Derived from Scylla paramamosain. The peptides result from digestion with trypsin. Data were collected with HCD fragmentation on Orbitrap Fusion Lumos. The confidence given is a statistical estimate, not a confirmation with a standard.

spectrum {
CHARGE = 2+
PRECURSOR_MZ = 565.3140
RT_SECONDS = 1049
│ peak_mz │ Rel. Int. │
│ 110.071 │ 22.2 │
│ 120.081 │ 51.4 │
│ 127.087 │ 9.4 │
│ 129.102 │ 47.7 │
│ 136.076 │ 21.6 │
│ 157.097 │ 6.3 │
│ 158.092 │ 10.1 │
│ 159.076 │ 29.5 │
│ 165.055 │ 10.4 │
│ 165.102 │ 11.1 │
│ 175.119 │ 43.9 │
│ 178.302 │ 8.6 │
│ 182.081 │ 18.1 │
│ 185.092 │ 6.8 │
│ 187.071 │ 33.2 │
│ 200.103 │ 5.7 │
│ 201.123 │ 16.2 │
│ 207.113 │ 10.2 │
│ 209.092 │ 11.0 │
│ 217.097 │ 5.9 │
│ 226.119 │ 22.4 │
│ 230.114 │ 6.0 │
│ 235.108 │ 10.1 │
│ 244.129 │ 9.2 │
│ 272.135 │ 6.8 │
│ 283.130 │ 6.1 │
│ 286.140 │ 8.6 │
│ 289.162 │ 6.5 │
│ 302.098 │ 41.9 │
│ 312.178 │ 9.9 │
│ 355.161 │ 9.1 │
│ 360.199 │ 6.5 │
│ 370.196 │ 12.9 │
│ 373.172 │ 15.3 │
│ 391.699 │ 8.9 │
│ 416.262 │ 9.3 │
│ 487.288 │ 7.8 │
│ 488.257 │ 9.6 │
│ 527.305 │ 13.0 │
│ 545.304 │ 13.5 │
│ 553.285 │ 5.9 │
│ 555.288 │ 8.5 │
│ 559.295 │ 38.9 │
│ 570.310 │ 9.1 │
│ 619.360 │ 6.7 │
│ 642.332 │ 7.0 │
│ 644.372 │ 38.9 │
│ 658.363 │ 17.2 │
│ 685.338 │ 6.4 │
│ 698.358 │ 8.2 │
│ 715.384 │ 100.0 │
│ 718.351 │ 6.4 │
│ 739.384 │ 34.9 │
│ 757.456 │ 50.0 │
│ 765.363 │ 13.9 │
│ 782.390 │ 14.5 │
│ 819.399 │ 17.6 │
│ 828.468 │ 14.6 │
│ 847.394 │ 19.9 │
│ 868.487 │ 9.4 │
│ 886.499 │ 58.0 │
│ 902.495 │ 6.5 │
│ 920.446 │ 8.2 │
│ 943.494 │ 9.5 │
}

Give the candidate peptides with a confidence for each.
DKEIVEQLR (prob. 99%)

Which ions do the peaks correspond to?
175.119 y1, 416.262 y3, 545.304 y4, 644.372 y5, 757.456 y6, 886.499 y7, 244.129 b2, 373.172 b3, 158.092 y1-NH3, 868.487 y7-H2O, 226.119 b2-H2O, 355.161 b3-H2O
Apparently also in the isolation window: DADIGVAQANR (2+), giving 187.071 b2, 289.162 y2, 302.098 b3, 360.199 y3, 488.257 y4, 559.295 y5, 658.363 y6, 715.384 y7, 828.468 y8, 943.494 y9